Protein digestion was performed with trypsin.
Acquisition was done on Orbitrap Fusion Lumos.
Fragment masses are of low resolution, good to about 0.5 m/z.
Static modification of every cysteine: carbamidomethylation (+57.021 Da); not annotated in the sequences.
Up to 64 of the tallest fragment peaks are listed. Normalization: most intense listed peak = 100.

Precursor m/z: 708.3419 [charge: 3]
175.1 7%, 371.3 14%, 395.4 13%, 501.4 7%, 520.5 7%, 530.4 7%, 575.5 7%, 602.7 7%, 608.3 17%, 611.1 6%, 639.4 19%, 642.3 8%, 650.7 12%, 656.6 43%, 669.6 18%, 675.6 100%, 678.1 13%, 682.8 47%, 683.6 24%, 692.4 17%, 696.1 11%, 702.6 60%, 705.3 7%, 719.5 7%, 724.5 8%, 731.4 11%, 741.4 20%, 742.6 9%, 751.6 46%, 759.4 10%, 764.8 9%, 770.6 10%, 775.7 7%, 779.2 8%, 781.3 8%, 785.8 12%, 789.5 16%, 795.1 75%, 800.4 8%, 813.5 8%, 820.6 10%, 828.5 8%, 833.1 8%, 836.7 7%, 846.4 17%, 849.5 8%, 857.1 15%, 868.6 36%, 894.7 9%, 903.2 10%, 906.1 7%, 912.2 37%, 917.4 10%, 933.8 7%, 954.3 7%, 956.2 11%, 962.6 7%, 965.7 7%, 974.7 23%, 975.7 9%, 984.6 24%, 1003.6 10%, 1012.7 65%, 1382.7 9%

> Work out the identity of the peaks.
y1 +R = 175.1, y7 = 741.4, y11++ = 575.5, y12++ +A = 611.1, y13++ +G = 639.4, y14++ +S = 682.8, y15++ +H = 751.6, y15+++ = 501.4, y16++ +S = 795.1, y16+++ = 530.4, y17++ +F = 868.6, y18++ +S = 912.2, y20+++ +GS = 656.6, y21++ +G = 1012.7, y21+++ = 675.6, b8 = 759.4, b9 +S = 846.4, b15 = 1382.7, y7-NH3 = 724.5, y21-H2O++ = 1003.6, b9-H2O = 828.5, y7++ or b8-H2O++ = 371.3, b16-H2O++ or a8 = 731.4, y18-H2O++ or b10 = 903.2, precursor-H2O+++ = 702.6, y7 isotope = 742.6

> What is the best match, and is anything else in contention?
VGGSSFSHSGASSPHPAAGNRR (confidence 99%)

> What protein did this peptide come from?
Arf-GAP with GTPase, ANK repeat and PH domain-containing protein 2 isoform X1 (AGAP2, A0A6J0SUV5), residues 401 to 422.

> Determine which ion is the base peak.
The peak at m/z 675.6 is y21+++: the last 21 residues (GGSSFSHSGASSPHPAAGNRR), charge 3+.

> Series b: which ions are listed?
b8, b9 and b15.